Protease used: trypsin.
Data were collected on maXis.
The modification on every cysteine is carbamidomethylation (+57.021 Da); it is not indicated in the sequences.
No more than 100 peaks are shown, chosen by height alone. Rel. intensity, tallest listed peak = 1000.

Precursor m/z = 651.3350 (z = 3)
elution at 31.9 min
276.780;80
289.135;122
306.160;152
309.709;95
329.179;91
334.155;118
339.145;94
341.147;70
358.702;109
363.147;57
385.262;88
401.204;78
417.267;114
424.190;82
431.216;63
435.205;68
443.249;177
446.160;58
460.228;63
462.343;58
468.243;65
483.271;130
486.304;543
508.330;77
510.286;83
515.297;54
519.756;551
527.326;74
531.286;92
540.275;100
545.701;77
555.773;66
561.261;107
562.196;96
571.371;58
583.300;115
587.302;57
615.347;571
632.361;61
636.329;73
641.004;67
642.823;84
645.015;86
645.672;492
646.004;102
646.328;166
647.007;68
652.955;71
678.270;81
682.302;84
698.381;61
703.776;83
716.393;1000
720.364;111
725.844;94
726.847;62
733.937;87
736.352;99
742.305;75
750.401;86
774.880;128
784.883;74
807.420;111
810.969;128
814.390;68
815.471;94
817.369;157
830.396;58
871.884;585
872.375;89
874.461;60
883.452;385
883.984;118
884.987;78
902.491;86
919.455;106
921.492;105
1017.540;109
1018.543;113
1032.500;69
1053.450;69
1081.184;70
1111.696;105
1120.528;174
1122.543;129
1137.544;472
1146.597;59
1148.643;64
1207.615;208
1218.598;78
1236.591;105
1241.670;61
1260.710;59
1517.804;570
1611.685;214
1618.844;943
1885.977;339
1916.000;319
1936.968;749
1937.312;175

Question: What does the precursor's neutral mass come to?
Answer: From (m/z − 1.00728) × 3 we get 1950.983 Da.

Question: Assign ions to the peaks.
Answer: 716.393 y6 | 1618.844 y14 | 615.347 y5 | 1517.804 y13 | 486.304 y4 | 645.672 parent-17(3+) | 1137.544 b9 | 883.452 y15(2+) | 1120.528 b9-17 | 306.160 a2 | 334.155 b2 | 1018.543 y9 isotope | 1017.540 y9 | 358.702 y6(2+) | 1236.591 b10 | 646.004 parent-17(3+) isotope | 815.471 y7 | 385.262 y3 | 902.491 y8 | 750.401 y13-18(2+) | 1218.598 b10-18 | 1032.500 b8-18 | 435.205 b3 | 468.243 b7(2+) | 431.216 int(VTET) | 698.381 y6-18 | 1241.670 y11-17 | 874.461 y15-18(2+)

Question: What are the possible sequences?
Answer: WFTCVLKDSVTETLPR, 99%

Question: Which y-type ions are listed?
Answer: y3, y4, y5, y6, y7, y8, y9, y13, y14 and y15.

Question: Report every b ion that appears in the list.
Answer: b2, b3, b7, b9 and b10.